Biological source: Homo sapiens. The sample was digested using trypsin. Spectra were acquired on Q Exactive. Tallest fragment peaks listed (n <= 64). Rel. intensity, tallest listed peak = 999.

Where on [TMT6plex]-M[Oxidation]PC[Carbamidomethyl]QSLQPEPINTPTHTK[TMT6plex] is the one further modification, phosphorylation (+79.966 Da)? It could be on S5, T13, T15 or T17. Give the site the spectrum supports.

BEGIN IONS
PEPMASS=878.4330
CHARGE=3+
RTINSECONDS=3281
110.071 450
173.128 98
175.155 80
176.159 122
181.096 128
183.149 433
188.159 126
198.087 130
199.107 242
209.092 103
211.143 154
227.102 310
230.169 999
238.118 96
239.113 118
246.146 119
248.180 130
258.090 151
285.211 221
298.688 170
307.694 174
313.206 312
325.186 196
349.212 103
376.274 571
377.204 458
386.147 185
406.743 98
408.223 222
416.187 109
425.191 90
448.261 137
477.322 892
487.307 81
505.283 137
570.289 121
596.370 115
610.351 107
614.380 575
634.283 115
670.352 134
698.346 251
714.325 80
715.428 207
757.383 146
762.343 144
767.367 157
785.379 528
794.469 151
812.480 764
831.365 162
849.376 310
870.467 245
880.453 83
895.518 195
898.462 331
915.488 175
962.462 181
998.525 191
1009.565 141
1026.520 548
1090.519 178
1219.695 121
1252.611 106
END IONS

With the modification at T13, the peptide reads [TMT6plex]-M[Oxidation]PC[Carbamidomethyl]QSLQPEPINT[Phospho]PTHTK[TMT6plex]. Compatible with y5^2 at 406.743, y4 at 715.428 and y5 at 812.480: T13. Not compatible: T15. Placement on T13 fits y2 at 477.322, y3 at 614.380 and y5 at 812.480; placement on T17 does not. What is seen for b5 at 849.376, b6 at 962.462 and b7 at 1090.519 fits T13 and does not fit S5.

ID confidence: almost certain, 99%
Annotated peaks:
- 376.274: y1
- 477.322: y2
- 614.380: y3
- 307.694: y3^2
- 715.428: y4
- 812.480: y5
- 406.743: y5^2
- 377.204: b1
- 634.283: b3
- 762.343: b4
- 849.376: b5
- 962.462: b6
- 1090.519: b7
- 596.370: y3-H2O
- 298.688: y3-H2O^2
- 794.469: y5-H2O
- 895.518: y6-H3PO4
- 448.261: y6-H3PO4^2
- 1009.565: y7-H3PO4
- 505.283: y7-H3PO4^2
- 1219.695: y9-H3PO4
- 610.351: y9-H3PO4^2
- 570.289: b3-CH4SO
- 698.346: b4-CH4SO
- 785.379: b5-CH4SO
- 831.365: b5-H2O
- 898.462: b6-CH4SO
- 1026.520: b7-CH4SO
- 1252.611: b9-CH4SO
- 349.212: a1
- 181.096: internal-PT-H2O
- 183.149: internal-PI-CO
- 199.107: internal-PT
- 209.092: internal-PE-H2O
- 211.143: internal-PI
- 227.102: internal-PE
- 239.113: internal-TH
- 258.090: internal-PC[Carbamidomethyl]
- 325.186: internal-PIN
- 386.147: internal-PC[Carbamidomethyl]Q
- 714.325: internal-PC[Carbamidomethyl]QSLQ
- 110.071: imm(H)
- 230.169: tag ion